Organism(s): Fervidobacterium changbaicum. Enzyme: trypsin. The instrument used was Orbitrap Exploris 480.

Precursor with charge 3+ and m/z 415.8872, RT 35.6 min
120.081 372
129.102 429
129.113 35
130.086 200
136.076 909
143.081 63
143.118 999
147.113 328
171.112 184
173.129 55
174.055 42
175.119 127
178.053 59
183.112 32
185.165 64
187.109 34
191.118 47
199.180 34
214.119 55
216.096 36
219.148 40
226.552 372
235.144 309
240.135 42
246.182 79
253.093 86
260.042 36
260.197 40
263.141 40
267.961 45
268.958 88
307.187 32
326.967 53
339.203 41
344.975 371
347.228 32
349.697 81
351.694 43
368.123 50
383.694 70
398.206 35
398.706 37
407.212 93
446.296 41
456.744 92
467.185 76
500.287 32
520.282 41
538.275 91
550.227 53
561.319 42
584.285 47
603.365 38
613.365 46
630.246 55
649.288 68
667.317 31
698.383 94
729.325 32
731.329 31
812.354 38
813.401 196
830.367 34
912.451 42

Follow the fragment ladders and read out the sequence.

The precursor ion at m/z 415.8872 carries charge 3+, so its neutral mass is 1244.640 Da.

y series, C-terminal residue first, counted from water plus a proton (19.018):
y1 147.113: +128.095 = K
y2 246.182: +99.069 = V
y3 347.228: +101.046 = T
y4 446.296: +99.068 = V
y5 561.319: +115.023 = D
y6 698.383: +137.064 = H
y7 813.401: +115.018 = D
End of the y ladder to MH+: 432.25 = an open gap

The steps fix <gap 432.25>DHDVTVK, where a mass stands for residues that they leave open.

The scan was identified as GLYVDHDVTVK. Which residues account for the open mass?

432.25 Da is GLYV, whose residues add up to 432.237.
Peptide mass: 1244.640 Da (calculated).

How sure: secure, 99%
Peak identities:
mz,ion
143.118,a2+
136.076,imm Y
129.102,y1-H2O+
147.113,y1+
235.144,YV-CO internal
130.086,y1-NH3+
813.401,y7+
171.112,b2+
698.383,y6+
407.212,y7++
456.744,y8++
538.275,y9++
253.093,DH internal
349.697,y6++
246.182,y2+
467.185,VDHD internal
368.123,DHD internal
561.319,y5+
446.296,y4+
263.141,YV internal
398.206,y7-H2O++
347.228,y3+
667.317,b6-H2O+